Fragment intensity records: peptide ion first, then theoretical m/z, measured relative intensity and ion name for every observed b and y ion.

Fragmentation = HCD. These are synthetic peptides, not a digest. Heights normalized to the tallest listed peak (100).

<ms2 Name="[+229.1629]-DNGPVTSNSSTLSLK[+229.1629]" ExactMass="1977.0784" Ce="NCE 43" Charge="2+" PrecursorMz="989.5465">
<mz>345.197 376.276 459.240 489.360 516.262 576.392 613.314 683.393 689.476 712.383 790.524 813.430 877.556 900.462 964.588 1014.505 1078.631 1101.537 1165.663 1188.569 1266.710 1289.617 1402.701</mz>
<intensity>93.0 100.0 54.0 42.0 66.0 52.0 32.0 2.0 18.0 49.0 11.0 19.0 10.0 9.0 9.0 13.0 4.0 5.0 8.0 5.0 6.0 4.0 3.0</intensity>
<ann>"b1" "y1" "b2" "y2" "b3" "y3" "b4" "y11 2+" "y4" "b5" "y5" "b6" "y6" "b7" "y7" "b8" "y8" "b9" "y9" "b10" "y10" "b11" "b12"</ann>
</ms2>

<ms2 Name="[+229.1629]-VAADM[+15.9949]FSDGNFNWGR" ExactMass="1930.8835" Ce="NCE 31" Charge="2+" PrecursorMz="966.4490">
<mz>175.119 232.140 329.239 400.276 418.220 471.313 532.263 586.340 733.375 850.395 880.444 1052.454 1082.503 1199.523 1346.558 1532.622 1603.659</mz>
<intensity>11.0 4.0 43.0 27.0 4.0 19.0 3.0 68.0 6.0 100.0 4.0 12.0 27.0 12.0 20.0 4.0 15.0</intensity>
<ann>"y1" "y2" "b1" "b2" "y3" "b3" "y4" "b4" "b5" "y7" "b6" "y9" "b8" "y10" "y11" "y13" "y14"</ann>
</ms2>

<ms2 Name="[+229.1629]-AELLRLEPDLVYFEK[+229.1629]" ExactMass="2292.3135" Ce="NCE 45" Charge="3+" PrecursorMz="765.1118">
<mz>253.163 301.207 376.276 406.763 430.250 463.305 505.318 527.827 543.334 576.353 633.866 652.387 656.418 690.408 739.943 812.519 815.450 821.474 914.518 1027.603 1054.646 1142.630 1239.682 1266.725 1379.810 1478.878</mz>
<intensity>18.0 21.0 47.0 23.0 55.0 4.0 33.0 19.0 65.0 4.0 100.0 34.0 32.0 17.0 8.0 6.0 33.0 4.0 8.0 11.0 9.0 2.0 6.0 36.0 5.0 2.0</intensity>
<ann>"y2 2+" "b1" "y1" "b5 2+" "b2" "b6 2+" "y2" "b7 2+" "b3" "b8 2+" "b9 2+" "y3" "b4" "b10 2+" "b11 2+" "b5" "y4" "b12 2+" "y5" "y6" "b7" "y7" "y8" "b9" "b10" "b11"</ann>
</ms2>

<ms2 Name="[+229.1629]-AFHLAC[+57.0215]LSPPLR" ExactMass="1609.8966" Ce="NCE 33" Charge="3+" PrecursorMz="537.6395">
<mz>175.119 241.658 293.171 301.207 349.713 385.232 421.731 448.276 465.247 482.309 521.789 565.305 569.341 585.335 682.425 698.419 769.456 842.455 913.492 1026.576</mz>
<intensity>10.0 7.0 100.0 4.0 53.0 46.0 3.0 29.0 30.0 38.0 4.0 6.0 40.0 54.0 19.0 5.0 5.0 25.0 20.0 2.0</intensity>
<ann>"y1" "y4 2+" "b3 2+" "b1" "b4 2+" "b5 2+" "y7 2+" "b2" "b6 2+" "y4" "b7 2+" "b8 2+" "y5" "b3" "y6" "b4" "b5" "y7" "y8" "y9"</ann>
</ms2>

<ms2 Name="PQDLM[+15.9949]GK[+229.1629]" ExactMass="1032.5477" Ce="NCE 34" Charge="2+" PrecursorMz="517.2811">
<mz>226.119 341.146 376.276 433.297 454.230 468.755 580.333 693.417 808.444 936.502</mz>
<intensity>81.0 77.0 42.0 100.0 30.0 15.0 53.0 24.0 66.0 7.0</intensity>
<ann>"b2" "b3" "y1" "y2" "b4" "y6 2+" "y3" "y4" "y5" "y6"</ann>
</ms2>

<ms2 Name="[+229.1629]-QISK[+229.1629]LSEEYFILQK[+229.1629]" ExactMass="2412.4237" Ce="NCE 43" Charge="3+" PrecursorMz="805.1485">
<mz>120.081 358.229 376.276 458.305 471.313 504.334 514.847 558.363 617.418 622.884 687.406 730.502 768.937 842.472 877.571 899.014 915.603 955.556 1028.687 1040.634 1115.719 1169.677 1244.761 1298.719 1373.804 1385.751 1498.835</mz>
<intensity>15.0 85.0 84.0 25.0 28.0 50.0 15.0 31.0 53.0 39.0 100.0 20.0 48.0 21.0 11.0 2.0 6.0 2.0 5.0 4.0 2.0 3.0 3.0 2.0 4.0 3.0 2.0</intensity>
<ann>"immonium F" "b1" "y1" "b4 2+" "b2" "y2" "b5 2+" "b6 2+" "y3" "b7 2+" "b8 2+" "y4" "b9 2+" "b10 2+" "y5" "b11 2+" "b4" "b12 2+" "b5" "y6" "b6" "y7" "b7" "y8" "b8" "y9" "y10"</ann>
</ms2>

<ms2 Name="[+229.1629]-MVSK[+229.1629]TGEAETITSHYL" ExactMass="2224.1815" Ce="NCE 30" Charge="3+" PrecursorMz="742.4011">
<mz>132.102 295.165 361.211 432.224 452.788 460.279 503.312 519.256 531.823 596.344 620.304 631.863 696.384 733.388 746.908 803.450 834.436 853.974 897.490 966.019</mz>
<intensity>10.0 18.0 5.0 23.0 7.0 4.0 4.0 7.0 3.0 20.0 9.0 15.0 60.0 56.0 100.0 61.0 4.0 64.0 61.0 4.0</intensity>
<ann>"y1" "y2" "b1" "y3" "b4 2+" "b2" "b5 2+" "y4" "b6 2+" "b7 2+" "y5" "b8 2+" "b9 2+" "y6" "b10 2+" "b11 2+" "y7" "b12 2+" "b13 2+" "b14 2+"</ann>
</ms2>

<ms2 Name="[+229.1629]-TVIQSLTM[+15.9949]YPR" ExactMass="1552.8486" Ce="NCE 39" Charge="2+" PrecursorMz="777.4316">
<mz>175.119 272.172 331.218 430.286 435.235 543.370 671.429 758.461 871.545 883.434 972.593 1011.493 1119.628 1124.577</mz>
<intensity>26.0 37.0 100.0 99.0 24.0 64.0 59.0 60.0 25.0 3.0 22.0 2.0 2.0 4.0</intensity>
<ann>"y1" "y2" "b1" "b2" "y3" "b3" "b4" "b5" "b6" "y7" "b7" "y8" "b8" "y9"</ann>
</ms2>

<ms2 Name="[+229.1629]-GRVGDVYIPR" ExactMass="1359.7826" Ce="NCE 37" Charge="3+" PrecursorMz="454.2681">
<mz>175.119 222.150 272.172 300.195 357.708 385.256 407.243 488.774 545.316 548.319 647.388 714.410 762.414 813.478 819.436 918.504 976.541</mz>
<intensity>44.0 11.0 37.0 3.0 100.0 19.0 25.0 42.0 14.0 60.0 52.0 15.0 8.0 10.0 23.0 8.0 17.0</intensity>
<ann>"y1" "b2 2+" "y2" "b4 2+" "b5 2+" "y3" "b6 2+" "b7 2+" "b8 2+" "y4" "y5" "b5" "y6" "b6" "y7" "y8" "b7"</ann>
</ms2>

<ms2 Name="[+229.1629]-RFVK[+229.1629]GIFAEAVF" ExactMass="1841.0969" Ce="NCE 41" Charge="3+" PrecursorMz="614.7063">
<mz>166.086 193.639 265.155 386.271 495.337 523.847 580.389 653.924 689.442 753.964 789.482</mz>
<intensity>32.0 1.0 8.0 4.0 3.0 5.0 17.0 35.0 36.0 100.0 21.0</intensity>
<ann>"y1" "b1 2+" "y2" "b1" "b4 2+" "b5 2+" "b6 2+" "b7 2+" "b8 2+" "b9 2+" "b10 2+"</ann>
</ms2>

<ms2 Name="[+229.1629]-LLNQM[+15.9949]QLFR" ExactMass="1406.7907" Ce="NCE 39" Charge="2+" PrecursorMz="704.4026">
<mz>175.119 322.187 343.254 435.271 456.338 563.330 570.381 698.440 838.424 845.475 952.467 973.534 1065.551 1086.618</mz>
<intensity>89.0 15.0 100.0 9.0 43.0 15.0 34.0 34.0 1.0 5.0 2.0 5.0 3.0 2.0</intensity>
<ann>"y1" "y2" "b1" "y3" "b2" "y4" "b3" "b4" "y6" "b5" "y7" "b6" "y8" "b7"</ann>
</ms2>

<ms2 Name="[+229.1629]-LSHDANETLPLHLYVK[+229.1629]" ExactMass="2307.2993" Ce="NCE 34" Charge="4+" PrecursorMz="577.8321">
<mz>284.176 341.690 343.254 376.276 377.208 430.286 434.230 444.779 475.344 498.751 519.946 549.275 549.847 557.640 567.345 605.817 638.407 654.343 656.913 682.372 710.885 721.434 778.456 813.974 871.488 996.495 1098.687</mz>
<intensity>23.0 85.0 4.0 48.0 39.0 13.0 31.0 26.0 49.0 31.0 40.0 37.0 41.0 7.0 9.0 36.0 100.0 15.0 18.0 9.0 20.0 12.0 22.0 9.0 7.0 4.0 12.0</intensity>
<ann>"b3 2+" "b4 2+" "b1" "y1" "b5 2+" "b2" "b6 2+" "y5 2+" "y2" "b7 2+" "b12 3+" "b8 2+" "y7 2+" "b13 3+" "b3" "b9 2+" "y3" "b10 2+" "y9 2+" "b4" "b11 2+" "y10 2+" "y11 2+" "y12 2+" "y13 2+" "b7" "y7"</ann>
</ms2>